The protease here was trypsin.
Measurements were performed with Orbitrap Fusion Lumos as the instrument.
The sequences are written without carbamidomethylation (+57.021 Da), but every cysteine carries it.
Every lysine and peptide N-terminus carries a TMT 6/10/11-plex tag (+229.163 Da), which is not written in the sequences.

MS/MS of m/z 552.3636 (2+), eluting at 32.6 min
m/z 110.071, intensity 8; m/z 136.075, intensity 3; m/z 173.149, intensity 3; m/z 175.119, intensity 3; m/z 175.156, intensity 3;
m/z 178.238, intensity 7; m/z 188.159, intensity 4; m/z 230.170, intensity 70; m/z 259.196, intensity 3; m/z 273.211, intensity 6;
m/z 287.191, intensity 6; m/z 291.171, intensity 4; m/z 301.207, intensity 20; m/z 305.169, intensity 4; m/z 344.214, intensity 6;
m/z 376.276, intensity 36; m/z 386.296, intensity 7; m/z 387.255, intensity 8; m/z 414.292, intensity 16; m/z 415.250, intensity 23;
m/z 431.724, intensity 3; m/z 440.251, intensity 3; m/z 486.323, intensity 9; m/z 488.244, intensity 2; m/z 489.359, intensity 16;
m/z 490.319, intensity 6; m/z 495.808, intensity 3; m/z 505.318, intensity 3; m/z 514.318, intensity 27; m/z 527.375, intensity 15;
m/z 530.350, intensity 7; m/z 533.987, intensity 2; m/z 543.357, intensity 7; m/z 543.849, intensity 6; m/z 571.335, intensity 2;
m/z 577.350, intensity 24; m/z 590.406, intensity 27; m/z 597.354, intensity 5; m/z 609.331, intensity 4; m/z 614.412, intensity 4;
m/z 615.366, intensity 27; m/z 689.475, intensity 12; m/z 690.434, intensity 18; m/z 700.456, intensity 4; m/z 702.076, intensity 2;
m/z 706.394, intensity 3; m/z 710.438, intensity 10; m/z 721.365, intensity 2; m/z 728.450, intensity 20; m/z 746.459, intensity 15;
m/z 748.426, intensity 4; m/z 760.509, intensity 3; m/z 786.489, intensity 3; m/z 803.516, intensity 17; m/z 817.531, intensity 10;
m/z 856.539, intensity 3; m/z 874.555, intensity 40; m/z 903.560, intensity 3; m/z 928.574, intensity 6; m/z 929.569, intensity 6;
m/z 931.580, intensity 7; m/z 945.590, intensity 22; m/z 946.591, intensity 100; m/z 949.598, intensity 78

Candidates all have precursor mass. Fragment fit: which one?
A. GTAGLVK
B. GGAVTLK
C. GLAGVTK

B (GGAVTLK). Matching the b and y ions to the spectrum gives 4 for A, 12 for B and 4 for C.

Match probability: 99%
Ions assigned: whole tag at 230.17; a1 at 259.20; b1 at 287.19; b2 at 344.21; y1 at 376.28; a3 at 387.26; b3 at 415.25; a4 at 486.32; y2 at 489.36; b4 at 514.32; parent-18(2+) at 543.36; parent-17(2+) at 543.85; y3 at 590.41; b5-18 at 597.35; b5 at 615.37; y4 at 689.48; a6 at 700.46; b6-18 at 710.44; b6 at 728.45; y5 at 760.51; y6 at 817.53